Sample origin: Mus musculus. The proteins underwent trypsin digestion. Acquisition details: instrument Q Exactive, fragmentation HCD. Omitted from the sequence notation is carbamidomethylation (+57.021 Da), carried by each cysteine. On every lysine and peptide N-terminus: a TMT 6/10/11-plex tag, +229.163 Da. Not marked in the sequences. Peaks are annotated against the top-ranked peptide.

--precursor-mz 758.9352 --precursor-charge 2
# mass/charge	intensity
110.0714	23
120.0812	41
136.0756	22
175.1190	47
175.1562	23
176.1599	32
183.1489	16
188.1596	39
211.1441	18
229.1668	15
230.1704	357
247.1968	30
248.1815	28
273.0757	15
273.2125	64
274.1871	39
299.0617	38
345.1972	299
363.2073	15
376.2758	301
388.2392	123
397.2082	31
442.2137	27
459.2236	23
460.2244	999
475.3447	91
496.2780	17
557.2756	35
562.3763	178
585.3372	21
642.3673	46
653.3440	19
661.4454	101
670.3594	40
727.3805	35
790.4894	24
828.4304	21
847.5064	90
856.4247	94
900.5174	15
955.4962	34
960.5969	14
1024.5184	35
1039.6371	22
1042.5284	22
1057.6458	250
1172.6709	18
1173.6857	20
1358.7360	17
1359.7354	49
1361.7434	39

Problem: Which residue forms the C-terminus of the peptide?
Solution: It is lysine (K).

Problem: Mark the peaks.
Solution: 376.2758 y1; 475.3447 y2; 562.3763 y3; 661.4454 y4; 790.4894 y5; 847.5064 y6; 960.5969 y7; 1057.6458 y8; 1172.6709 y9; 345.1972 b1; 460.2244 b2; 557.2756 b3; 670.3594 b4; 727.3805 b5; 856.4247 b6; 955.4962 b7; 1042.5284 b8; 1039.6371 y8-H2O; 442.2137 b2-H2O; 1024.5184 b8-H2O; 642.3673 a4; 828.4304 a6; 183.1489 int PL-CO; 211.1441 int PL; 397.2082 int PLGE; 496.2780 int PLGEV; 230.1704 tag ion

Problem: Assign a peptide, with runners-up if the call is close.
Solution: DDPLGEVSVK - near certain

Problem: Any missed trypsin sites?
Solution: Count: 0.

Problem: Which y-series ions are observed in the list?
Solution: y1, y2, y3, y4, y5, y6, y7, y8 and y9.

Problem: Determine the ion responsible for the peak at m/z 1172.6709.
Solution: The peak at m/z 1172.6709 is assigned to y9, which represents the last 9 residues (DPLGEVSVK), charge 1+.

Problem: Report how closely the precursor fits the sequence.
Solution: The calculated value is m/z 758.9348, and the resulting error is +0.5 ppm.